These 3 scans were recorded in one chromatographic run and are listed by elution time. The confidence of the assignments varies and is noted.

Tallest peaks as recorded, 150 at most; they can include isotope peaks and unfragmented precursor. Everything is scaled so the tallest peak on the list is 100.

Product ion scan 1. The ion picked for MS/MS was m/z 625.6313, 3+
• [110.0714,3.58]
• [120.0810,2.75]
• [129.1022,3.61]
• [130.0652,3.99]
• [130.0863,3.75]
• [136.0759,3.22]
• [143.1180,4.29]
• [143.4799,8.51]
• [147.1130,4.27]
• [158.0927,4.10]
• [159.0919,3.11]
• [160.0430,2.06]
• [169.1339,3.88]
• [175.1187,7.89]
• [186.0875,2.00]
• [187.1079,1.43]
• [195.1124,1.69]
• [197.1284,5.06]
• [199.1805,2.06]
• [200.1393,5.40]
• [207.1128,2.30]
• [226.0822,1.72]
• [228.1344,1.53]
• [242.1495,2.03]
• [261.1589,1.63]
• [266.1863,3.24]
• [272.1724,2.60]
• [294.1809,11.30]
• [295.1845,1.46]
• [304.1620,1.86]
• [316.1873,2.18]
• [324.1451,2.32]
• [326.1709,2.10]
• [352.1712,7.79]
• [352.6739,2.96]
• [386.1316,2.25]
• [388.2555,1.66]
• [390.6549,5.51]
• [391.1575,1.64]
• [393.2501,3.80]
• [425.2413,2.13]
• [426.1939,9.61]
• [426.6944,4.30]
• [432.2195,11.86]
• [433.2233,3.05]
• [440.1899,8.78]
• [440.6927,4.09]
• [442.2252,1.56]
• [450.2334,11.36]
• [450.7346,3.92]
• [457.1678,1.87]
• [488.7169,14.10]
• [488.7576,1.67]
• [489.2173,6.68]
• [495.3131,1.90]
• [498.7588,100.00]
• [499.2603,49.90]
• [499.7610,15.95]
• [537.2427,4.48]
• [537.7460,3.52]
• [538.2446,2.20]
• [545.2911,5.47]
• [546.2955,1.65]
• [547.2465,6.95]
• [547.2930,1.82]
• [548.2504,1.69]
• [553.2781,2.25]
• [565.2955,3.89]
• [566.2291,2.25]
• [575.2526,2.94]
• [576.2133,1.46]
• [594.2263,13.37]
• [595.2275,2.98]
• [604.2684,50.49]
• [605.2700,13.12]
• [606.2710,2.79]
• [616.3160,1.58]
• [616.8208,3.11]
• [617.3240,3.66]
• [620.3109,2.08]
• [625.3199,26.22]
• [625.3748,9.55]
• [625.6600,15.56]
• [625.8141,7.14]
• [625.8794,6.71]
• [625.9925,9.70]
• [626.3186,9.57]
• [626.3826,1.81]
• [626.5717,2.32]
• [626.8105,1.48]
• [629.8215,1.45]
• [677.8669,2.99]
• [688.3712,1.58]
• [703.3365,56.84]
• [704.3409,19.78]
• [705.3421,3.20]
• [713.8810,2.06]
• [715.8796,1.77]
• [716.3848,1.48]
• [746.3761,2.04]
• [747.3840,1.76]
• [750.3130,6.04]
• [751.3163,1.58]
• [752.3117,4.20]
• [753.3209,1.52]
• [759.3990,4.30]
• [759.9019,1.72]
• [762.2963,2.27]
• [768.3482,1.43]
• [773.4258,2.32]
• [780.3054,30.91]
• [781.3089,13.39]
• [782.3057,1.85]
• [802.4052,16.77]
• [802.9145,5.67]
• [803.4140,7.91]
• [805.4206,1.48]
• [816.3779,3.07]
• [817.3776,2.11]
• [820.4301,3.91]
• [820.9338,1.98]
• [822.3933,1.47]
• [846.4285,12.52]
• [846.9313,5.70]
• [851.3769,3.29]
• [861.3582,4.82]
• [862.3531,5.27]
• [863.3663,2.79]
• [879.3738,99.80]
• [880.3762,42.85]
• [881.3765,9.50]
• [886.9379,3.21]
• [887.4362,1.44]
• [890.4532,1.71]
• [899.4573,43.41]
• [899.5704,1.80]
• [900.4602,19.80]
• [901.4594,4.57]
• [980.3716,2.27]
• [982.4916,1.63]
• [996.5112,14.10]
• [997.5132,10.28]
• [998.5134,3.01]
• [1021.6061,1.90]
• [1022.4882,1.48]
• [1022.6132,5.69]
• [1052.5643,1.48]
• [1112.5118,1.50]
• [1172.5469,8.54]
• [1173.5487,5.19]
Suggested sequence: [+42.0106]-NDNAHWVPPVVGDQER, probability 0.85
Calculated monoisotopic mass: 1873.8707 Da
Bonds covered: 13 of 15
From protein: Condensin complex subunit dpy-26 (dpy-26, G5EGE9)
Position in protein: 750-765
Taxon: Caenorhabditis elegans
Identified fragments: imm. H at 110.0714 | y1-NH3 at 158.0927 | imm. W at 159.0919 | internal VP-CO at 169.1339 | y1 at 175.1187 | internal NA at 186.0875 | internal PP at 195.1124 | internal VP at 197.1284 | internal VPP at 294.1809 | internal VPP M+1 at 295.1845 | y2 at 304.1620 | internal HW at 324.1451 | y6++ at 352.1712 | y6++ M+1 at 352.6739 | b3 at 386.1316 | b6++ at 390.6549 | b6++ M+1 at 391.1575 | internal VPPV at 393.2501 | y3 at 432.2195 | y3 M+1 at 433.2233 | b7++ at 440.1899 | b7++ M+1 at 440.6927 | y8++ at 450.2334 | y8++ M+1 at 450.7346 | b4 at 457.1678 | b8++ at 488.7169 | b8++ M+1 at 489.2173 | y9++ at 498.7588 | y9++ M+1 at 499.2603 | y9++ M+2 at 499.7610 | b9++ at 537.2427 | b9++ M+1 at 537.7460 | b9++ M+2 at 538.2446 | y4 at 547.2465 | y4 M+1 at 548.2504 | internal PPVVGD at 565.2955 | a5 at 566.2291 | b5-H2O at 576.2133 | b5 at 594.2263 | b5 M+1 at 595.2275 | y5 at 604.2684 | y5 M+1 at 605.2700 | y5 M+2 at 606.2710 | y6 at 703.3365 | y6 M+1 at 704.3409 | y6 M+2 at 705.3421 | a6 at 752.3117 | a6 M+1 at 753.3209 | b6-H2O at 762.2963 | b6 at 780.3054 | b6 M+1 at 781.3089 | b6 M+2 at 782.3057 | y7 at 802.4052 | y7 M+1 at 803.4140 | a7 at 851.3769 | b7-H2O at 861.3582 | b7-NH3 at 862.3531 | b7 at 879.3738 | b7 M+1 at 880.3762 | b7 M+2 at 881.3765 | y8 at 899.4573 | y8 M+1 at 900.4602 | y8 M+2 at 901.4594 | y9 at 996.5112 | y9 M+1 at 997.5132 | y9 M+2 at 998.5134 | b10 at 1172.5469 | b10 M+1 at 1173.5487

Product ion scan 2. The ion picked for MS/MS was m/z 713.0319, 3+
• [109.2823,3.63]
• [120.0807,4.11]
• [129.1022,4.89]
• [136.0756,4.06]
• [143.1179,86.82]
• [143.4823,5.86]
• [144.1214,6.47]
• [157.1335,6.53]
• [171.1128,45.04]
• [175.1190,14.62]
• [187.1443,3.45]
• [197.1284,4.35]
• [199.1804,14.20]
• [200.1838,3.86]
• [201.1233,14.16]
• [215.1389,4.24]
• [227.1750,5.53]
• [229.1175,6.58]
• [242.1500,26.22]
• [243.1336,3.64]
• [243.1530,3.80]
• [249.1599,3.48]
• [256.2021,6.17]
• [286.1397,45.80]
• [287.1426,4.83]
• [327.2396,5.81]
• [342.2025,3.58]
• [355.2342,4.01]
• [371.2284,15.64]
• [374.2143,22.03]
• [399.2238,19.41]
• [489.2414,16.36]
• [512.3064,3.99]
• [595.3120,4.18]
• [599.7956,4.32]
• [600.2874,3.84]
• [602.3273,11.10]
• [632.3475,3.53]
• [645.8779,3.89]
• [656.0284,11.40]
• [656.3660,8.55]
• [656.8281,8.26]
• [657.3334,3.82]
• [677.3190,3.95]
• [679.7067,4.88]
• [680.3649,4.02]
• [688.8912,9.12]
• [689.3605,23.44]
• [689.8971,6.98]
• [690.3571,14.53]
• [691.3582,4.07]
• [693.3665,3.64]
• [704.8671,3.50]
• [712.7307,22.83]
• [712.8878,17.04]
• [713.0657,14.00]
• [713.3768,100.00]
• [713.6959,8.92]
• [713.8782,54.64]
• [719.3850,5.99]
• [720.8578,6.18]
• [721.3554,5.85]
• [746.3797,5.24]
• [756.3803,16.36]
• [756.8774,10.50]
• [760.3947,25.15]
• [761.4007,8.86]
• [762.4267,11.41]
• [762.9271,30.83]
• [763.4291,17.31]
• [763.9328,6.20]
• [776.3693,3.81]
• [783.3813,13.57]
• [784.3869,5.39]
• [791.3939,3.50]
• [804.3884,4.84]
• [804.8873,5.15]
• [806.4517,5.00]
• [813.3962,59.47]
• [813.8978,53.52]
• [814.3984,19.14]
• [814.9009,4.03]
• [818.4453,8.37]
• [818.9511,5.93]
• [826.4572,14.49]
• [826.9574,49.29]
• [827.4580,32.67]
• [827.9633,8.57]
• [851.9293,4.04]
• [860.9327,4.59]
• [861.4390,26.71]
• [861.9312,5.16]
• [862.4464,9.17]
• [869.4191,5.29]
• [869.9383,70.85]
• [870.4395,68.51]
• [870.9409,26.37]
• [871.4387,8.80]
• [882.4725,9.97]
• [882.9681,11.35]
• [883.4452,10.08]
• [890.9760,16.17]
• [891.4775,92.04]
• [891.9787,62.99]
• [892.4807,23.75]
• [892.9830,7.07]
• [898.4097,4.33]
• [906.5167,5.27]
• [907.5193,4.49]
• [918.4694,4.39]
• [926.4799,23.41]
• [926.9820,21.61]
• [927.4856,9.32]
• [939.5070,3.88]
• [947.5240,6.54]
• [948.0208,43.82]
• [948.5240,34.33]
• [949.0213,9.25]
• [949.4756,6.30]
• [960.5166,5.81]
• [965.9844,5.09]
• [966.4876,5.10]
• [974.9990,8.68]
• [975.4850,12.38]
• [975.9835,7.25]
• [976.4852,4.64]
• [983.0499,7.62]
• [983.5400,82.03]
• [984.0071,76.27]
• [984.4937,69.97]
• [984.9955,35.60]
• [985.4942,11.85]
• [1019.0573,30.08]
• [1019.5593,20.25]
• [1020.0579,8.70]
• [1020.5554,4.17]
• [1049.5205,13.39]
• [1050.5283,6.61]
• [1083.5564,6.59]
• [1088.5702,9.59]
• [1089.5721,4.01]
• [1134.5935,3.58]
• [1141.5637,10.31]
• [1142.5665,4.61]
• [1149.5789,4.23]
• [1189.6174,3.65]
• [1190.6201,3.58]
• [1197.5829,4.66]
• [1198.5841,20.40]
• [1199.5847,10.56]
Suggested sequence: unidentified

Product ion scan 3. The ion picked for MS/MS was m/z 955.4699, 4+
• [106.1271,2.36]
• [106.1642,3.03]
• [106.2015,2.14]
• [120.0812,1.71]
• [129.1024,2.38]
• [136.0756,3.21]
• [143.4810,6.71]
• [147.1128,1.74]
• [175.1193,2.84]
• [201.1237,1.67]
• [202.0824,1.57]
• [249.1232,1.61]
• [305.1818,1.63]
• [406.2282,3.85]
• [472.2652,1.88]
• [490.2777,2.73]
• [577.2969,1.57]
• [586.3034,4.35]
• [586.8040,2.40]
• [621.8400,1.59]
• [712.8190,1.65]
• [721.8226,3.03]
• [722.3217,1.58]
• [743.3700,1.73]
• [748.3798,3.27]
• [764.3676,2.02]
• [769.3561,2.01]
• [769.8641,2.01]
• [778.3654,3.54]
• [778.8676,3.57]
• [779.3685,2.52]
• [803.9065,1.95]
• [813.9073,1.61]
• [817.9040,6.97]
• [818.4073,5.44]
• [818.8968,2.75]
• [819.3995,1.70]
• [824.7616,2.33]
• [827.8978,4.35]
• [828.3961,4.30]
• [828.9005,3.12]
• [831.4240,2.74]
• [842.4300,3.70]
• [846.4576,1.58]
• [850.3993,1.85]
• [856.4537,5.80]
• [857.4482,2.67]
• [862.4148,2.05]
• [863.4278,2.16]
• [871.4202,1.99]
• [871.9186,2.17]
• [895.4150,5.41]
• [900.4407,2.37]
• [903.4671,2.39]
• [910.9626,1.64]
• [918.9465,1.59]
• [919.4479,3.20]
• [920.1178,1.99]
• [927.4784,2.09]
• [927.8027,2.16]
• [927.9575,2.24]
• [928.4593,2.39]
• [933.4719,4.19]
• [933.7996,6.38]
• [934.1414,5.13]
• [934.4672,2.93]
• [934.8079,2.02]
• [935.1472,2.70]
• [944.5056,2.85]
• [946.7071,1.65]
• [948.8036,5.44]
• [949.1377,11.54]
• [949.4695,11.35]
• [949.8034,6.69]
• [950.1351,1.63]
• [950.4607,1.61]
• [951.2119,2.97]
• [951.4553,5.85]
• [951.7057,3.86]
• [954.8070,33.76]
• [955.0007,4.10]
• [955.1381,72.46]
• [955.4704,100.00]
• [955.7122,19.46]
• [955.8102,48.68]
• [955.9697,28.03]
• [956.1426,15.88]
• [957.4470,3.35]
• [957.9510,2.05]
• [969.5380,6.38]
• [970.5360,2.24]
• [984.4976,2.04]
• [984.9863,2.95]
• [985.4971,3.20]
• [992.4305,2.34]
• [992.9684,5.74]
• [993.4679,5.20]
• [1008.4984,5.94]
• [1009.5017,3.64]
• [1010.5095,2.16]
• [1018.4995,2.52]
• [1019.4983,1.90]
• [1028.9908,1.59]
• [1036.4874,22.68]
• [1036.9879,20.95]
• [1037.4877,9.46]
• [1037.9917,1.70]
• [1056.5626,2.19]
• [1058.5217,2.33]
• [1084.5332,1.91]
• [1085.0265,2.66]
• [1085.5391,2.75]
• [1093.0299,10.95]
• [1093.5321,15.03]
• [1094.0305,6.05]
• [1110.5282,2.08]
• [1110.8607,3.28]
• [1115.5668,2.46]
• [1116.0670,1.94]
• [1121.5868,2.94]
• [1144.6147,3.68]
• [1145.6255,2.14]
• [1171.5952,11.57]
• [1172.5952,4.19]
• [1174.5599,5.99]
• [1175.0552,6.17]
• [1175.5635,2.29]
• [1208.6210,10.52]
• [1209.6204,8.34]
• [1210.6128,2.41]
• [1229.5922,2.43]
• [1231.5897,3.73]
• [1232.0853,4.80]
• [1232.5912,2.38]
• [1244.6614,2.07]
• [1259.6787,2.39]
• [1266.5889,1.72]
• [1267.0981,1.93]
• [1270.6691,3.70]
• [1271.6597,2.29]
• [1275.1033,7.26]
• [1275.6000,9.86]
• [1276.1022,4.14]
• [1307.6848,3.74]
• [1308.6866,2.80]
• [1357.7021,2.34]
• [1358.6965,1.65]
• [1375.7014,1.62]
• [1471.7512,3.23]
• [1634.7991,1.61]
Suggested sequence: ATDLRADLLSDVSNYISADDTAHDLKDANIDW[+15.9949]LR, probability 0.75
Identified fragments: imm. Y at 136.0756 | y1 at 175.1193 | internal LS at 201.1237 | internal SN at 202.0824 | y3-H2O at 472.2652 | y3 at 490.2777 | b11-H2O++ at 577.2969 | b11++ at 586.3034 | b11++ M+1 at 586.8040 | y10-NH3++ at 621.8400 | b7 at 743.3700 | b15++ at 817.9040 | b15++ M+1 at 818.4073 | y14++ at 842.4300 | y22+++ at 850.3993 | b8 at 856.4537 | y7 at 903.4671 | p-NH3++++ at 951.2119 | p-NH3++++ M+1 at 951.4553 | p-NH3++++ M+2 at 951.7057 | p++++ at 955.4704 | y16++ at 957.4470 | y16++ M+1 at 957.9510 | b9 at 969.5380 | b9 M+1 at 970.5360 | y17++ at 992.9684 | y17++ M+1 at 993.4679 | y8 at 1018.4995 | y8 M+1 at 1019.4983 | y18++ at 1036.4874 | y18++ M+1 at 1036.9879 | y18++ M+2 at 1037.4877 | y18++ M+3 at 1037.9917 | b10 at 1056.5626 | y19-NH3++ at 1084.5332 | y19-NH3++ M+1 at 1085.0265 | y19++ at 1093.0299 | y19++ M+1 at 1093.5321 | y19++ M+2 at 1094.0305 | b31+++ at 1110.5282 | b31+++ M+1 at 1110.8607 | b11 at 1171.5952 | b11 M+1 at 1172.5952 | y20++ at 1174.5599 | y20++ M+1 at 1175.0552 | y20++ M+2 at 1175.5635 | y21++ at 1231.5897 | y21++ M+1 at 1232.0853 | y21++ M+2 at 1232.5912 | y10 at 1259.6787 | y22-NH3++ at 1266.5889 | y22-NH3++ M+1 at 1267.0981 | b12 at 1270.6691 | y22++ at 1275.1033 | y22++ M+1 at 1275.6000 | y22++ M+2 at 1276.1022 | b13 at 1357.7021 | b13 M+1 at 1358.6965 | b14 at 1471.7512 | b15 at 1634.7991

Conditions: This one is from Caenorhabditis elegans. The study asks how the C. elegans dosage compensation condensin IDC is recruited to the X chromosomes and identifies SDC-3 as an adaptor binding the DPY-27 elbow. Purified recombinant condensin IDC subcomplexes and SDC-3 fragments were cross-linked with BS3 and analysed by cross-linking mass spectrometry to support cryo-EM structural modelling. Sample details: treatment: BS3 cross-linking; dose: 0.5 mM BS3; extract: in-gel trypsin digest of cross-linked bands. The peptides result from digestion with trypsin. The data come from Orbitrap Ascend.